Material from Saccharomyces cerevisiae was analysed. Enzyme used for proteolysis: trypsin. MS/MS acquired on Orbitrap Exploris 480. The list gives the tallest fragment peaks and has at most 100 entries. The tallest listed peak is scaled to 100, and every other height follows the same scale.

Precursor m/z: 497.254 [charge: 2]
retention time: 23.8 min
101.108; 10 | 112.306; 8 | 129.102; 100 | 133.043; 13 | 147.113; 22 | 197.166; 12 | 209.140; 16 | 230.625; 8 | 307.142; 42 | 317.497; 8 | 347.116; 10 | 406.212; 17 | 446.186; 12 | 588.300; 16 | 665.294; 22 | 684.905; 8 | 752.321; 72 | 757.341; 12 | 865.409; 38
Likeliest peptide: KLSGSDVC(+57.02)K
ID confidence: 99%
Formula: C40H72N12O15S
Calculated mass: 992.4961 Da
Matched intensity: 79%
Cleavages seen: 6 of 8
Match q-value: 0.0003
Organism: Saccharomyces cerevisiae
Matched peaks: a1 101.11 | y1-H2O 129.10 | immonium C(cam) 133.04 | y1 147.11 | y2 307.14 | y3 406.21 | b6 588.30 | y6 665.29 | y7 752.32 | y8 865.41